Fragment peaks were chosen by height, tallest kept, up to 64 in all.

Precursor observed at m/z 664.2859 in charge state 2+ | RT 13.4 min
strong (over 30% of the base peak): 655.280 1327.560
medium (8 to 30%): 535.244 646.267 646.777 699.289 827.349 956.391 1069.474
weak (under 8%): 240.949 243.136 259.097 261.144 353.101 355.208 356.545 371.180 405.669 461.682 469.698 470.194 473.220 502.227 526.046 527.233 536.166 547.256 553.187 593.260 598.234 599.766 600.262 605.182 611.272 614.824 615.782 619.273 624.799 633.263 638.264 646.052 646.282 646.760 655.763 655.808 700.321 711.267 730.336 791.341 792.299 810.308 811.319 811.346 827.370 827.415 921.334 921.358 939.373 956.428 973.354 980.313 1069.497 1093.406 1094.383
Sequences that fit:
* EELEQTY(ph)HAK	very high, 99%
Elemental formula: C54H83N14O23P
Monoisotopic mass: 1326.5493 Da
Precursor error: +6.0 ppm
Intensity explained: 63%
Bond coverage: 7 of 9
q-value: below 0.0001
Protein: Lamin-B1 (LMNB1, P20700)
Protein positions: 262-271
Protein's organism: Homo sapiens
Order taken from the database: H8-K10
Ion assignments: 1327.560 (prec), 655.280 (prec-H2O++), 956.391 (y7), 535.244 (y8++), 699.289 (y5), 827.349 (y6), 1069.474 (y8), 939.373 (y7-NH3), 259.097 (b2), 599.766 (y9++), 405.669 (y6-NH3++), 810.308 (y6-NH3), 655.763 (prec-NH3++), 553.187 (int(TY(ph)HA)), 973.354 (b7), 598.234 (y4), 355.208 (y3), 469.698 (y7-H2O++), 730.336 (b6), 611.272 (b5-H2O), 1093.406 (b8-NH3)

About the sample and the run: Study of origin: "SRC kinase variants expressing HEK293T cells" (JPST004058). The sample under study is from Homo sapiens. Sample details: strain: HEK293T; material: cell lysate; extract: TiO2 phosphopeptide enrichment. Peptides were produced with trypsin as the protease.